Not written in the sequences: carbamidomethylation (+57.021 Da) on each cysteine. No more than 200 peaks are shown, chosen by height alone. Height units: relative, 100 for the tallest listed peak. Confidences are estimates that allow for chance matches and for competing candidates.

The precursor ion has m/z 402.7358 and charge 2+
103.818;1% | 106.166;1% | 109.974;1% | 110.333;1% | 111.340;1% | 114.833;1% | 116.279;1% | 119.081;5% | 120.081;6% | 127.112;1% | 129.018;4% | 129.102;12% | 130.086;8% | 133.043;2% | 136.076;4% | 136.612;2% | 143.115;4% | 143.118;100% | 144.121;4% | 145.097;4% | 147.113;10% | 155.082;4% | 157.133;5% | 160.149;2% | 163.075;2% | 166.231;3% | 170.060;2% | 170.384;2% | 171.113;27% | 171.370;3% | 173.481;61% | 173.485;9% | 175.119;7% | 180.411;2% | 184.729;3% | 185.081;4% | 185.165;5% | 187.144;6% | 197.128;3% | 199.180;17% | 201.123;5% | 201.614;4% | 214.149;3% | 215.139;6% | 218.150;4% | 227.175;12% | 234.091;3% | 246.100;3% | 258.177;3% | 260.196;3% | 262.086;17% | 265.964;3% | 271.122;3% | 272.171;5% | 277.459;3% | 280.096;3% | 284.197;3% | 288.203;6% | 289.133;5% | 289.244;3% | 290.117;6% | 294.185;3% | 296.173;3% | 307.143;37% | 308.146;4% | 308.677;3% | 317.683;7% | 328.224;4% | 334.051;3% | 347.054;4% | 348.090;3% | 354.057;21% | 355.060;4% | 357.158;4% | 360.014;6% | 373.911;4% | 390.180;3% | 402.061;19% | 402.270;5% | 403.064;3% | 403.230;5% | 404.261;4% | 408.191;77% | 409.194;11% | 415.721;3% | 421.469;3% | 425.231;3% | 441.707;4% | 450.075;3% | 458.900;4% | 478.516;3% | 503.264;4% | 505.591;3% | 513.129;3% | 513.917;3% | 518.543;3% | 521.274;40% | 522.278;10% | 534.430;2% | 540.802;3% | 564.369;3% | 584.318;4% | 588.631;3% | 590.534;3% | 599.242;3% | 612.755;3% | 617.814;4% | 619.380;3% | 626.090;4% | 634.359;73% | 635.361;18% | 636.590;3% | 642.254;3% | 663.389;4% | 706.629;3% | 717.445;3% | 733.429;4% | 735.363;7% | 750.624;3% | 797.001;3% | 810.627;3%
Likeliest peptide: AVLITCK, probability 99%
Mods: only the fixed ones
Molecular formula: C35H65N9O10S
Calculated monoisotopic mass: 803.4575 Da
Explained intensity: 57%
Cleavages seen: 6 of 6
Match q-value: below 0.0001
Measured neutral mass: 803.457 Da
Order not fixed by the main ion series: none
Fragment annotation:
* 147.113 = y1
* 307.143 = y2
* 408.191 = y3
* 521.274 = y4
* 634.359 = y5
* 317.683 = y5^2
* 733.429 = y6
* 171.113 = b2
* 284.197 = b3
* 129.102 = y1-H2O
* 130.086 = y1-NH3
* 289.133 = y2-H2O
* 290.117 = y2-NH3
* 390.180 = y3-H2O
* 503.264 = y4-H2O
* 308.677 = y5-H2O^2
* 143.118 = a2
* 187.144 = IT-CO internal
* 197.128 = IT-H2O internal
* 199.180 = LI-CO internal
* 215.139 = IT internal
* 227.175 = LI internal
* 234.091 = TC-CO internal
* 262.086 = TC internal
* 328.224 = LIT internal
* 133.043 = imm. C(cam)
* 144.121 = a2 iso1
* 308.146 = y2 iso1
* 409.194 = y3 iso1
* 522.278 = y4 iso1
* 635.361 = y5 iso1

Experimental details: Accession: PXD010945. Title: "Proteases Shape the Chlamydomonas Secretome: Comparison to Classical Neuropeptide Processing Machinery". The sample is from Chlamydomonas reinhardtii. Experimental condition: material: soluble secretome of mating gametes; extract: SDS-PAGE gel slice, tryptic digest. The peptides come from proteins digested with trypsin. Which instrument and fragmentation? Orbitrap Fusion and HCD.